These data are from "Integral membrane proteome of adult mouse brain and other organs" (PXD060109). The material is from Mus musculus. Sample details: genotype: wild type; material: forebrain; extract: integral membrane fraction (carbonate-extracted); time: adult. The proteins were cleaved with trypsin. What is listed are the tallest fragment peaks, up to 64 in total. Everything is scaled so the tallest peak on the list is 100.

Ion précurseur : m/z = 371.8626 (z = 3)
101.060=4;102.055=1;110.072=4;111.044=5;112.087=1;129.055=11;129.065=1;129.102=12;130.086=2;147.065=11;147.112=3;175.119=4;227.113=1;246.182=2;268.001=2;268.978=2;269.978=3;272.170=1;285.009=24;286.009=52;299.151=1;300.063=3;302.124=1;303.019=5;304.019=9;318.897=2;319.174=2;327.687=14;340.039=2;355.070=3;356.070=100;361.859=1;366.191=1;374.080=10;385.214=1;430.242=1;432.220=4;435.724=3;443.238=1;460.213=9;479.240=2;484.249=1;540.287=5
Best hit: SRSEPPRER - fairly high, 90%
Modified residues: none
Molecular formula: C44H76N18O16
Calculated monoisotopic mass: 1112.5687 Da
Intensity explained: 14%
Source protein: Regulating synaptic membrane exocytosis protein 1 (Rims1, Q99NE5)
Protein positions: 285-293
Taxon: Mus musculus
Stretches of unproven order: S1-R2, S3-E4, P5-E8
Fragment assignments:
175.119,y1+
327.687,y5++
435.724,y7++
460.213,b4+
443.238,y3-NH3+
540.287,y4-NH3+
319.174,y5-NH3++
227.113,b2-NH3+
432.220,a4+
366.191,precursor-NH3+++
102.055,immonium E
112.087,immonium R-NH3